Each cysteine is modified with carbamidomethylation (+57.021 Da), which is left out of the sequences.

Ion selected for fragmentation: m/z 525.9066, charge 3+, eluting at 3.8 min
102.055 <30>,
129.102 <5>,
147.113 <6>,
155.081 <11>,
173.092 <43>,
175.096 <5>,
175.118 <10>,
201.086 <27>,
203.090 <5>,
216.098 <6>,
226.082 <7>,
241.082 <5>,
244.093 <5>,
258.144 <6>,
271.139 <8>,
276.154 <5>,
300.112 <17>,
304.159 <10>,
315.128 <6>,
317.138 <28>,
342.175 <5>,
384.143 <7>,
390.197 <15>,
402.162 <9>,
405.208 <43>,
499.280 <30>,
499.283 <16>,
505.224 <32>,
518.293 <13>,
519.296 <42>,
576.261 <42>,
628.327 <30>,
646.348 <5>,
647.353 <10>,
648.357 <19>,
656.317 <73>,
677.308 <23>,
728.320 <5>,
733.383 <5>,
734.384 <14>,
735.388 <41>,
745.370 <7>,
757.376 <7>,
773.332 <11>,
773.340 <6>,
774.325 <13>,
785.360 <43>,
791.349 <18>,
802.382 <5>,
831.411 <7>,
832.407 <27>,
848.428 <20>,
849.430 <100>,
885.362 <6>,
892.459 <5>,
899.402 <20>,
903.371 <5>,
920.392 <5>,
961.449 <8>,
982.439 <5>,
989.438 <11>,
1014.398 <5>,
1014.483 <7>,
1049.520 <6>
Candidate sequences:
- CRPLEENTADNEK | 99%
PTMs: only the fixed ones
Formula: C62H102N20O26S
Matched intensity: 38%
Cleavages seen: 9 of 12
Residues whose order the peaks leave open: C1-R2, P3-E5
Fragment matches:
102.055 <30> "immonium E",
129.102 <5> "y1-H2O",
147.113 <6> "y1",
155.081 <11> "n/a",
173.092 <43> "n/a",
175.096 <5> "n/a",
175.118 <10> "n/a",
201.086 <27> "n/a",
203.090 <5> "n/a",
216.098 <6> "n/a",
226.082 <7> "n/a",
241.082 <5> "n/a",
244.093 <5> "n/a",
258.144 <6> "y2-H2O",
271.139 <8> "n/a",
276.154 <5> "y2",
300.112 <17> "b2-NH3",
304.159 <10> "n/a",
315.128 <6> "n/a",
317.138 <28> "b2",
342.175 <5> "n/a",
384.143 <7> "n/a",
390.197 <15> "y3",
402.162 <9> "int. NTAD",
405.208 <43> "n/a",
499.280 <30> "n/a",
499.283 <16> "n/a",
505.224 <32> "y4",
518.293 <13> "n/a",
519.296 <42> "n/a",
576.261 <42> "y5",
628.327 <30> "n/a",
646.348 <5> "n/a",
647.353 <10> "n/a",
648.357 <19> "n/a",
656.317 <73> "b5",
677.308 <23> "y6",
728.320 <5> "n/a",
733.383 <5> "n/a",
734.384 <14> "n/a",
735.388 <41> "n/a",
745.370 <7> "n/a",
757.376 <7> "n/a",
773.332 <11> "n/a",
773.340 <6> "y7-H2O",
774.325 <13> "y7-NH3",
785.360 <43> "b6",
791.349 <18> "y7",
802.382 <5> "n/a",
831.411 <7> "n/a",
832.407 <27> "n/a",
848.428 <20> "n/a",
849.430 <100> "n/a",
885.362 <6> "n/a",
892.459 <5> "n/a",
899.402 <20> "b7",
903.371 <5> "y8-NH3",
920.392 <5> "y8",
961.449 <8> "n/a",
982.439 <5> "b8-H2O",
989.438 <11> "n/a",
1014.398 <5> "n/a",
1014.483 <7> "n/a",
1049.520 <6> "n/a"

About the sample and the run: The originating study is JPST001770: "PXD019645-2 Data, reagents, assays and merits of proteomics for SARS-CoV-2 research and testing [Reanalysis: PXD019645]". Proteolysis was carried out with trypsin. Instrument: Orbitrap Fusion Lumos.